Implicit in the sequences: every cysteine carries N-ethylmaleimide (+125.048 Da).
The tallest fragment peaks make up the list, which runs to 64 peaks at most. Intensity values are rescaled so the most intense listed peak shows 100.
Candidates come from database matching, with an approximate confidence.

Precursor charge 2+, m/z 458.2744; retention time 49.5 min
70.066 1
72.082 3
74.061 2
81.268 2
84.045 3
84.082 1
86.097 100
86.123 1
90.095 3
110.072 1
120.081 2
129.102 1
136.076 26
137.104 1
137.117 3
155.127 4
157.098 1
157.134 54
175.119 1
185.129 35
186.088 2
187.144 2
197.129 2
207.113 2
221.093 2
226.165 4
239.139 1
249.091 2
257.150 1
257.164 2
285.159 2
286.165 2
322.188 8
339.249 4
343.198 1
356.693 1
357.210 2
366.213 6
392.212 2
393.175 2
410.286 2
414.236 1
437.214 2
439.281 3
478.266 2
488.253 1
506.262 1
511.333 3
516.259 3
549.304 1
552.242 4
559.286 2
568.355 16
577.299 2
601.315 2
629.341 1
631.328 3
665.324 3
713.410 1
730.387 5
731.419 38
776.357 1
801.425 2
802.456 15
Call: LAYGTALAK[Label:13C(6)15N(2)], very high
Modifications: a heavy SILAC label on K9
Molecular formula: C36[13C]6H70N8[15N]2O12
Precursor mass error: +2.8 ppm
Matched intensity: 80%
Bond coverage: 8 of 8
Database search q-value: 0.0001
Precursor neutral mass: 914.534 Da
Annotated peaks: 86.10 imm L/I, 157.13 a2, 731.42 y7, 185.13 b2, 136.08 imm Y, 568.36 y6, 802.46 y8, 366.21 y7^2, 155.13 y1, 226.17 y2, 339.25 y3, 511.33 y5, 137.12 y1-H2O, 357.21 y7-H2O^2, 559.29 b6-H2O, 410.29 y4, 221.09 YG internal, 74.06 imm T, 478.27 a5, 577.30 b6, 393.18 AYGT internal, 506.26 b5, 343.20 GTAL internal, 713.41 y7-H2O, 549.30 a6, 488.25 b5-H2O

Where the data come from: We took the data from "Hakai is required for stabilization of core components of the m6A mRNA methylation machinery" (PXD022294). Taxonomy: Drosophila melanogaster. Conditions of this sample: strain: S2R+; material: cells; silac mix: Hakai knockdown (heavy) vs lacZ control knockdown (light), forward. Protease for the digest: trypsin. Data were collected with HCD fragmentation on Q Exactive Plus.